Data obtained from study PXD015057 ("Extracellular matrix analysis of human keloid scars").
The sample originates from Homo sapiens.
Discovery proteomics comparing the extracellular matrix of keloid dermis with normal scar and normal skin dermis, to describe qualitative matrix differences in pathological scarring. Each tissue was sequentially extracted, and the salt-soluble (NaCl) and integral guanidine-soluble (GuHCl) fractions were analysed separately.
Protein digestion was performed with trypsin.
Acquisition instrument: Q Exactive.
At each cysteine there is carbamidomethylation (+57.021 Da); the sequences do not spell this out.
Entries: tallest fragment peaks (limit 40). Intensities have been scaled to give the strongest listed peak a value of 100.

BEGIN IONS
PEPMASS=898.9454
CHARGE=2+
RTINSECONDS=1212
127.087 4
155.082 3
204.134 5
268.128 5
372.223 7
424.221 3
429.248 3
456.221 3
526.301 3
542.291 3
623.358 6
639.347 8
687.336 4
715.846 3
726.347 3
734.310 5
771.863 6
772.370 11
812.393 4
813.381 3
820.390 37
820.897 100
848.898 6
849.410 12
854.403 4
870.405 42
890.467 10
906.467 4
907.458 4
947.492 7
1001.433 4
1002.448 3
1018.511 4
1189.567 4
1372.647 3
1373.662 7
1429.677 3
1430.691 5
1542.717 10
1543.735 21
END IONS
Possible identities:
* VGPP[+15.9949]GPSGNAGPPGPP[+15.9949]GPAGK (60%)
* VGPP[+15.9949]GPSGNAGPP[+15.9949]GPPGPAGK (10%)
Measured neutral mass: 1795.876 Da
Fragment assignments, assuming the first: [(204.134, "y2"), (372.223, "y4"), (429.248, "y5"), (542.291, "y6"), (639.347, "y7"), (890.467, "y10"), (947.492, "y11"), (1018.511, "y12"), (1189.567, "y14"), (1373.662, "y16"), (687.336, "y16++"), (1430.691, "y17"), (715.846, "y17++"), (1543.735, "y18"), (772.370, "y18++"), (820.897, "y19++"), (849.410, "y20++"), (424.221, "b5"), (812.393, "y19-NH3++"), (127.087, "internal-GP-CO"), (155.082, "internal-GP"), (268.128, "internal-GPP[+15.9949]")]